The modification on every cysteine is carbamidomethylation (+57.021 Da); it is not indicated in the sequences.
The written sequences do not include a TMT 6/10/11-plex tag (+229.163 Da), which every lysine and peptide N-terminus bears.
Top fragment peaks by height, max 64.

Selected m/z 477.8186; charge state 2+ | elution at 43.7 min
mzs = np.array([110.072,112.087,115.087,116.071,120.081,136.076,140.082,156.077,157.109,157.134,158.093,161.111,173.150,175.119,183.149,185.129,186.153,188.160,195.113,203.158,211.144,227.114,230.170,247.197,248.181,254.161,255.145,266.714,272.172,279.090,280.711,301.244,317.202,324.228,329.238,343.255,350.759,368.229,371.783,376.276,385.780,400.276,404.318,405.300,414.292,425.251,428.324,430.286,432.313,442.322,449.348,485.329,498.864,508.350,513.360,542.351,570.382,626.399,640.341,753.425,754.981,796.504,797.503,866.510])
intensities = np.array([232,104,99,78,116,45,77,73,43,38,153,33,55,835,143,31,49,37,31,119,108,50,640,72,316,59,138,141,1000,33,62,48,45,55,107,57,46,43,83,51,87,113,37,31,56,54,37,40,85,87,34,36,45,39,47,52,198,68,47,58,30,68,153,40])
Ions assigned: 175.119 y1 +R | 626.399 y6 | 329.238 b1 +V | 400.276 b2 +A | 513.360 b3 +I | 570.382 b4 +G | 157.109 y1-H2O | 158.093 y1-NH3 | 368.229 y3-NH3 | 425.251 y4-NH3 | 301.244 a1 | 112.087 immonium R-NH3 | 230.170 intact tag
Best hit: VAIGPLR 95%
Modified residues: only the fixed ones
Calculated monoisotopic mass: 953.6225 Da
Precursor mass error: +0.2 ppm
Matched intensity: 35%
From protein: Ribosomal large subunit pseudouridine synthase B (Synpcc7942_1010, Q31PH9)
Location: 210-216
Species: Synechococcus elongatus
Neutral mass: 953.623 Da
Order not fixed by the main ion series: P5-L6

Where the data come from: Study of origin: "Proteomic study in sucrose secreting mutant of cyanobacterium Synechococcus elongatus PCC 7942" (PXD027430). Source organism: Synechococcus elongatus PCC 7942 = FACHB-805. Sample details: strain: PCC 7942. The peptides result from digestion with trypsin. Instrument of acquisition: Q Exactive HF.